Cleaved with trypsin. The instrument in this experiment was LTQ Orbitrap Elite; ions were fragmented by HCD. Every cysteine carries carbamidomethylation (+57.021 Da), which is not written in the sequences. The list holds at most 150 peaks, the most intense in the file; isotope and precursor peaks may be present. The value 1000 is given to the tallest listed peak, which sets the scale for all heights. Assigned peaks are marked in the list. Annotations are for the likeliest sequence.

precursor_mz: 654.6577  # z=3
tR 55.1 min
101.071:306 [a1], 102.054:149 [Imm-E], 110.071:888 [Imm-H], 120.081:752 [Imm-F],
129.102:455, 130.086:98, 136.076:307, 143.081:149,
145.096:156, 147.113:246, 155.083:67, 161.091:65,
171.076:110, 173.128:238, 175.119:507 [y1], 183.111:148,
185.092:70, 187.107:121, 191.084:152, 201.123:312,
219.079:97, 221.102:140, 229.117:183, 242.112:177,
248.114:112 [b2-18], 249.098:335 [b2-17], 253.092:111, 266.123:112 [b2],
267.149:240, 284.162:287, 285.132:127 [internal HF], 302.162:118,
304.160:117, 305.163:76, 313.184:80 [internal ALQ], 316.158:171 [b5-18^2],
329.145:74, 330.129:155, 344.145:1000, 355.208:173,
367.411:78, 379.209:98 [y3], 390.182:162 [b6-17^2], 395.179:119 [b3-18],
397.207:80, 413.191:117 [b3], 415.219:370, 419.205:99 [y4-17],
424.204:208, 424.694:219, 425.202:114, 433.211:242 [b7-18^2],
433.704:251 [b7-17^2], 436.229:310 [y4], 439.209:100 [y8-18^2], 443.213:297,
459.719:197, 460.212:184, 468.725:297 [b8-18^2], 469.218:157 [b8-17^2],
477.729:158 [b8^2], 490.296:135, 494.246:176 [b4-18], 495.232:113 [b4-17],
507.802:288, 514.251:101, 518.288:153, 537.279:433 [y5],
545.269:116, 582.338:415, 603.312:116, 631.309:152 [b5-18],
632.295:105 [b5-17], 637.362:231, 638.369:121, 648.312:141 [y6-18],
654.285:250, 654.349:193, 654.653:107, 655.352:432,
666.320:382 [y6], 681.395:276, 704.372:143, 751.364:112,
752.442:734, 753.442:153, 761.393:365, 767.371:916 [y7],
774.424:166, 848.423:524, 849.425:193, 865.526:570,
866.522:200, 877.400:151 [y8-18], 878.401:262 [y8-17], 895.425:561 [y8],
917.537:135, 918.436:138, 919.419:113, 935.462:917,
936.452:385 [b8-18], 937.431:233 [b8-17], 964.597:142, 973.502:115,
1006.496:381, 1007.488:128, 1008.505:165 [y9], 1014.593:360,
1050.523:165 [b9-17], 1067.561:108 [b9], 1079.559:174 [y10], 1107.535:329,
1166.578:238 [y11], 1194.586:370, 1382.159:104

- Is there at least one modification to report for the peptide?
  No.

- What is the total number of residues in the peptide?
  17 residues.

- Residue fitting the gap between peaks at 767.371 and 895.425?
  They sit 128.054 apart, and that matches glutamine (Q) (residue mass 128.059).

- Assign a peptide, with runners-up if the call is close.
  1. QHFVHFSALQTETGGFR, confident, 99%

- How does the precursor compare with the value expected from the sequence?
  Calculation gives m/z 654.6587, hence an error of -1.6 ppm.

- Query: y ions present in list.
  y1, y3, y4, y5, y6, y7, y8, y9, y10 and y11.

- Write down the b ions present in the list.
  b2, b3, b8 and b9.

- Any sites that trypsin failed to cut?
  No missed sites.